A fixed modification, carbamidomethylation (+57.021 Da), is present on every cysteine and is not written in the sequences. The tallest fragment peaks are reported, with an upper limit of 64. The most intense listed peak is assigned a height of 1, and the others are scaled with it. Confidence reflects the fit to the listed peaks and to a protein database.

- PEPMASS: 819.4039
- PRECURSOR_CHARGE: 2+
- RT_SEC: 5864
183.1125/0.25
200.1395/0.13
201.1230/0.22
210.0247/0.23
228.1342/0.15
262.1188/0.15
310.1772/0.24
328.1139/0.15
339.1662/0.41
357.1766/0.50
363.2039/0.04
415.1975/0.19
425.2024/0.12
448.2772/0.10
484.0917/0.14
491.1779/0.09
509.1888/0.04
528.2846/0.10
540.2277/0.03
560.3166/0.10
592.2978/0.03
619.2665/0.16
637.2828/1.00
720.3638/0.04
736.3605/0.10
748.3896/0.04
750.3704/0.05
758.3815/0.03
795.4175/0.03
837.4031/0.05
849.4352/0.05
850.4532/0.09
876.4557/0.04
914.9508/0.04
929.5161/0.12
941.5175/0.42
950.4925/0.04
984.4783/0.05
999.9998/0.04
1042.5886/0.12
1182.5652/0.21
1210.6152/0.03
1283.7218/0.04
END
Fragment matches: VQ-CO internal (200.1395); a2 (201.1230); VQ internal (228.1342); y2 (310.1772); PN[Deamidated]D internal (328.1139); b3-H2O (339.1662); b3 (357.1766); y3 (425.2024); PN[Deamidated]DY internal (491.1779); y4 (540.2277); y5-H2O (619.2665); y5 (637.2828); y6 (750.3704); y7 (837.4031); y8 (984.4783); y10 (1182.5652)
Proposed peptide: EVQVPTFSIPN[Deamidated]DYK [very high, 99%]
PTMs: deamidation on N11
Chemical formula: C75H112N16O25
Monoisotopic mass: 1636.7985 Da
Intensity explained: 57%
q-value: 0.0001
Taxon: Salmo salar
Precursor neutral mass: 1636.793 Da

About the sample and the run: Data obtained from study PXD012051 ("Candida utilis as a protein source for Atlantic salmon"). The sample derives from Salmo salar. Atlantic salmon were fed a fishmeal control diet or diets with soybean meal and/or Candida utilis yeast to study distal intestine responses and plasma proteome changes. Plasma from four fish per diet (fishmeal, soybean meal, soybean meal plus 200 g/kg C. utilis, fishmeal plus 200 g/kg C. utilis) was sampled after 30 days of feeding and analysed by label-free proteomics. The sample: material: blood plasma. The protein sample was treated with trypsin for digestion. Acquisition instrument: Q Exactive.